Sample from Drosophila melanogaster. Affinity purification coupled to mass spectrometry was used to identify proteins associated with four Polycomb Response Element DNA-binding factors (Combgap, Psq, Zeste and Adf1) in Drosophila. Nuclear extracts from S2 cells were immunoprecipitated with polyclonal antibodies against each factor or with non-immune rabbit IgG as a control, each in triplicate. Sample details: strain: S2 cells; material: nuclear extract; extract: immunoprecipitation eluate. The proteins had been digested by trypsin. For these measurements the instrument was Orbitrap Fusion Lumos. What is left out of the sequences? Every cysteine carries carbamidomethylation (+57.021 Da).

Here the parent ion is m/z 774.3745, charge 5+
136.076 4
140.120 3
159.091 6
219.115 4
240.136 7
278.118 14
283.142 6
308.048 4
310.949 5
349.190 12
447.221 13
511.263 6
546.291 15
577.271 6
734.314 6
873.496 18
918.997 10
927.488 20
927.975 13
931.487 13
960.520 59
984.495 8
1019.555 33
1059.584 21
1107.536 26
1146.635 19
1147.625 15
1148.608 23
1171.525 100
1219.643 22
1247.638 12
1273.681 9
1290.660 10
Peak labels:
m/z 931.487: y8
m/z 1059.584: y9
m/z 1273.681: y11
m/z 927.488: y17²⁺
m/z 984.495: y18²⁺
m/z 219.115: b2
m/z 159.091: imm W
Leading candidate: AFQFVEQHGEVCPANWNPNSNPATIKPDVEESKK (about even)
Observed mass: 3866.836 Da